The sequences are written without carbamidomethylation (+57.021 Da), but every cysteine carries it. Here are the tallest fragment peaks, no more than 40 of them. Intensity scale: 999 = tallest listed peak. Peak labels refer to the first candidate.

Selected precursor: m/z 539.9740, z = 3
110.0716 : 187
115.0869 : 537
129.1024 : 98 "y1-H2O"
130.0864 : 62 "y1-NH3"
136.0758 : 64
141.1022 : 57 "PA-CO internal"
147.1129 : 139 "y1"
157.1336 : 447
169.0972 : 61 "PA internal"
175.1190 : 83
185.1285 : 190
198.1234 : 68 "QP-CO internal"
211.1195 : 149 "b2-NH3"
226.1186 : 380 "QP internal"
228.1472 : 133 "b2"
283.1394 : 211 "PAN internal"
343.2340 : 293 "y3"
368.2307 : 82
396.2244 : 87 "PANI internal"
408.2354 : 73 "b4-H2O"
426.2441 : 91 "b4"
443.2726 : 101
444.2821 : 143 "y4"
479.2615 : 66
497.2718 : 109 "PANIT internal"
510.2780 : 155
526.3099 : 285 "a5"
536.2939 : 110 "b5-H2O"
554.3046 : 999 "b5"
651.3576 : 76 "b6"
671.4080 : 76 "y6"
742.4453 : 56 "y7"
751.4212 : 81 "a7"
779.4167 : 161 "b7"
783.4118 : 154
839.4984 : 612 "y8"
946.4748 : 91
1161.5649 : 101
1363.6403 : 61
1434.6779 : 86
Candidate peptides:
#1 ARPTQPQPANITPVK - 99%
Formula: C71H120N22O21 | Theoretical neutral mass: 1616.8998 Da | Intensity explained: 66% | Backbone bonds with an ion: 10 of 14 | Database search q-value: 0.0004 | Observed mass: 1616.900 Da

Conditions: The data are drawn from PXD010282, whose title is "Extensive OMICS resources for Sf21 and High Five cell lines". Species listed for the study: Spodoptera frugiperda and Trichoplusia ni. The sample: strain: Sf21; material: cells; extract: tryptic peptides, high pH reversed-phase prefractionated; method: MaxQuant Andromeda peak list, HCD FTMS. The proteins were cleaved with trypsin. Fragments with a clear isotope pattern were recalculated as singly charged ions.